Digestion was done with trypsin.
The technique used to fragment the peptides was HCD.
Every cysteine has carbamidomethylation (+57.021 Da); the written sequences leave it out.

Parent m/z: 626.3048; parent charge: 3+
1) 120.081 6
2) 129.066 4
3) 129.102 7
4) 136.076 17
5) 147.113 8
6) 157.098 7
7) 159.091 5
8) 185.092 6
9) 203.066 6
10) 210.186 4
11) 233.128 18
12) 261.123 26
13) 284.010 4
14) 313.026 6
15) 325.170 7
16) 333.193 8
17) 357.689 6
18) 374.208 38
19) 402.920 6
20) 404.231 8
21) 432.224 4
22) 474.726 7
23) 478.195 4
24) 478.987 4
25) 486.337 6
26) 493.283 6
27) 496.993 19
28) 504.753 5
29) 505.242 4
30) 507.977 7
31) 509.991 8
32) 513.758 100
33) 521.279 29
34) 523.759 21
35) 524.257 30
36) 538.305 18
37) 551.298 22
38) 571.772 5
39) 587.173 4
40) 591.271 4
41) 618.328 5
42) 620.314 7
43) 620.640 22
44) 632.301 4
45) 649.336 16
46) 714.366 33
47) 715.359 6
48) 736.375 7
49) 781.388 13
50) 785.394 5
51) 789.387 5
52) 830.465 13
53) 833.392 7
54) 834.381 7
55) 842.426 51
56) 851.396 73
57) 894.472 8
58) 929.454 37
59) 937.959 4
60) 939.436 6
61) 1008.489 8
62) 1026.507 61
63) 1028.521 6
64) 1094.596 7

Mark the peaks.
120.081 -> F immonium, 129.066 -> GA internal, 129.102 -> y1-H2O, 136.076 -> Y immonium, 147.113 -> y1, 157.098 -> PS-CO internal, 159.091 -> W immonium, 185.092 -> PS internal, 203.066 -> SD internal, 233.128 -> a2, 261.123 -> b2, 333.193 -> y2, 357.689 -> y5^2, 374.208 -> b3, 404.231 -> y3, 478.195 -> FQSD internal, 493.283 -> a4, 504.753 -> y9-H2O^2, 505.242 -> y9-NH3^2, 513.758 -> y9^2, 521.279 -> b4, 551.298 -> y4, 649.336 -> b5, 714.366 -> y5, 736.375 -> b6, 785.394 -> y6, 833.392 -> b7-H2O, 842.426 -> y7, 851.396 -> b7, 929.454 -> y8, 1008.489 -> y9-H2O, 1026.507 -> y9

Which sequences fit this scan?
* PYLFQSDPSGAYFAWK (99%)